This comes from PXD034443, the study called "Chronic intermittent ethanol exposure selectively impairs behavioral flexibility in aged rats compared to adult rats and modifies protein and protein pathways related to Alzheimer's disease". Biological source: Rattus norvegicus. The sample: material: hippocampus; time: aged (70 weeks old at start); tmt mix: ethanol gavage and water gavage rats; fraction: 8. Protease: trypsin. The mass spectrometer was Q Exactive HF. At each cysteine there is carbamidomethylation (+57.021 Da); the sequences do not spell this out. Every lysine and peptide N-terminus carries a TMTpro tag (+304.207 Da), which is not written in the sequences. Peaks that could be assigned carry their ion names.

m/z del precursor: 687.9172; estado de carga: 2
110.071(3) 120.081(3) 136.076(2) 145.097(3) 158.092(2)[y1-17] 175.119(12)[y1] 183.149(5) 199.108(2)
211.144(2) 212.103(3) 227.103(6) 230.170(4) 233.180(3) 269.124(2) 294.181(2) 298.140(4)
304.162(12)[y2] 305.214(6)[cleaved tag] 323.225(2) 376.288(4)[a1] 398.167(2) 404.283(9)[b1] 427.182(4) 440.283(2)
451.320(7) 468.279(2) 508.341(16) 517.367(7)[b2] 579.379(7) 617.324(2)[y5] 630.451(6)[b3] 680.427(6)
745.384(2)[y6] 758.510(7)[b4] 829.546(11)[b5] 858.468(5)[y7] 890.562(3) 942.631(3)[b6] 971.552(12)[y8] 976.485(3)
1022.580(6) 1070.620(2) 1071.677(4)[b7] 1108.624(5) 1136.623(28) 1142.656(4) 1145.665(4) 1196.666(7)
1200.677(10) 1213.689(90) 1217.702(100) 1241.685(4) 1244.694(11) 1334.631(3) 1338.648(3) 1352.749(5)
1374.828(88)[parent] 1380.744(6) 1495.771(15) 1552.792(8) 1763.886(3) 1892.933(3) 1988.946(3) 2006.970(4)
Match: VLLQALEER
Probability: 99%
Modifications: only the fixed ones; Backbone bonds with an ion: 8 of 8; Neutral mass: 1373.820 Da; Order taken from the database: none